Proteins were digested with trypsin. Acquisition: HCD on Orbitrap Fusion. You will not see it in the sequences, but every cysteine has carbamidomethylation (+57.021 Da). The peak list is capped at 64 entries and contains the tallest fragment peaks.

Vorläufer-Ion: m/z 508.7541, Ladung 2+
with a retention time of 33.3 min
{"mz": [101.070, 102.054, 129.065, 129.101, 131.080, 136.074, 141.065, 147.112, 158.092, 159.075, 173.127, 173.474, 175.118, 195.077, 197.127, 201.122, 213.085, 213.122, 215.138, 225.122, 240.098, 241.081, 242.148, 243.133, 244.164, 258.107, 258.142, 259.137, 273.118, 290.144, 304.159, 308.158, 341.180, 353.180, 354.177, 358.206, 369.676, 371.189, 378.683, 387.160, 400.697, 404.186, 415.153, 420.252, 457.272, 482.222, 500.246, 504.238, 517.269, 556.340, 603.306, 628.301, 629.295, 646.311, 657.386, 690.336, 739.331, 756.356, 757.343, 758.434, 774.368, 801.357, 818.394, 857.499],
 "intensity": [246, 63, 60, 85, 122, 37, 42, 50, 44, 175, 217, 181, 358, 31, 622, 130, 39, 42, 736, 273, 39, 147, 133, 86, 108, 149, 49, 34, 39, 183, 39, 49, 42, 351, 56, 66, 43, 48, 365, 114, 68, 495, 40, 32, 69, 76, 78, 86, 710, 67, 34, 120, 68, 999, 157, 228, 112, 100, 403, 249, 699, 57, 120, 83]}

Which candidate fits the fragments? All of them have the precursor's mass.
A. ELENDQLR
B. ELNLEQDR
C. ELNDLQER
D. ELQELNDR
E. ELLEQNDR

(D)
Counting the matched b and y ions gives 3 for A, 4 for B, 4 for C, 9 for D and 5 for E.

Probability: 99%
Peak annotations: immonium Q (101.070); a1 (102.054); y1-17 (158.092); y1 (175.118); a2 (215.138); b2-18 (225.122); int(QE-18) (240.098); int(LQ) (242.148); b2 (243.133); int(QE) (258.107); y4^2 (259.137); y2-17 (273.118); y2 (290.144); b3-18 (353.180); b3 (371.189); y6-18^2 (378.683); y3-17 (387.160); y3 (404.186); b4-18 (482.222); y4 (517.269); y5-18 (628.301); y5 (646.311); y6-18 (756.356); y6-17 (757.343); y6 (774.368)